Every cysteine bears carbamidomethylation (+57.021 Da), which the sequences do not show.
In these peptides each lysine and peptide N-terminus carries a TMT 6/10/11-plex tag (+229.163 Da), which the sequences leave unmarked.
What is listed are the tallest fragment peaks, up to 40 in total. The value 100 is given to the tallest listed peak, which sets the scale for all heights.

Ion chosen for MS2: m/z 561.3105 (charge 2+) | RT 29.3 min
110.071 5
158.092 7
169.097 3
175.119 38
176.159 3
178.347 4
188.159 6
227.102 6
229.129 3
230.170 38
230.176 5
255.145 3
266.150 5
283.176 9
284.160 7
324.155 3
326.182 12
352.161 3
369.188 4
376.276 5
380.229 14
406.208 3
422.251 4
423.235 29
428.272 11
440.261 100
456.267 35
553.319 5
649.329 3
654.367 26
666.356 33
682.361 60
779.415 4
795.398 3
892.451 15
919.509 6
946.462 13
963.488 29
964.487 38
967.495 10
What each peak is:
* 175.12 = y1
* 440.26 = y4
* 666.36 = y6
* 795.40 = y7
* 456.27 = b2
* 553.32 = b3
* 682.36 = b4
* 779.42 = b5
* 158.09 = y1-NH3
* 229.13 = y2-NH3
* 326.18 = y3-NH3
* 422.25 = y4-H2O
* 423.24 = y4-NH3
* 649.33 = y6-NH3
* 428.27 = a2
* 654.37 = a4
* 169.10 = int(PA)
* 227.10 = int(EP)
* 266.15 = int(PPA)
* 324.16 = int(PEP)
* 230.17 = whole tag
Top candidate: PEPEPPAR (confidence 0.99)
Formula: C47[13C]4H81N12[15N]O15; Precursor mass error: -1.4 ppm; Explained intensity: 70%; Cleavages seen: 6 of 7; Order not fixed by the main ion series: P6-A7

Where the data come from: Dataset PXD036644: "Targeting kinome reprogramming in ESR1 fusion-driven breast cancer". The study covers Homo sapiens and Mus musculus. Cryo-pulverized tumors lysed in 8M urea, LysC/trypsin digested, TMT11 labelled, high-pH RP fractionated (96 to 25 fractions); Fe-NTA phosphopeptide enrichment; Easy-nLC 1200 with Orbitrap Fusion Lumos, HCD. Experimental condition: material: patient-derived xenograft tumor; clinical group: ER-positive breast cancer; fraction: 05. Protein cleavage by trypsin. Fragment ions were generated by HCD.